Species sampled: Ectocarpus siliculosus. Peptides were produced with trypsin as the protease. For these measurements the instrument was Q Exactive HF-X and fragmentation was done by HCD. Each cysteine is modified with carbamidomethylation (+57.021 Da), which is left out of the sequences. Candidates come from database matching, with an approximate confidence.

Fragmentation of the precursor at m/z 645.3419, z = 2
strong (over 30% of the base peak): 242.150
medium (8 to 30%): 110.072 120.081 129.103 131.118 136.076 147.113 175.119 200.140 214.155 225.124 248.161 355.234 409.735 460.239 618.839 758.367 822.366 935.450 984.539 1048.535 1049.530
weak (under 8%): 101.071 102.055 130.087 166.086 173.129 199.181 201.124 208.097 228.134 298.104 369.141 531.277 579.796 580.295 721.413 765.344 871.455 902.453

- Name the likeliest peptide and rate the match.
  1) IQLLGSM[Oxidation]APDTK (confidence 99%)

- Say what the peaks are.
  Q immonium 101.071, y1-H2O 129.103, y1-NH3 130.087, y1 147.113, a2 214.155, b2-NH3 225.124, b2 242.150, y2 248.161, b3 355.234, y4 460.239, y5 531.277, y11-H2O++ 579.796, y11-H2O++ isotope 580.295, y8-CH4SO 758.367, y7 765.344, y8 822.366, y9-CH4SO 871.455, y9 935.450, y10-CH4SO 984.539, y10 1048.535, y10 isotope 1049.530

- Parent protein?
  Oxoglutarate/malate translocator (Esi_0206_0009, D8LI74), residues 34 to 45.

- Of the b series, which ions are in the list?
  b2 and b3.

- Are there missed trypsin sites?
  None.

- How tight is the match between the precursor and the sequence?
  Error -0.3 ppm vs. calculated m/z 645.3421.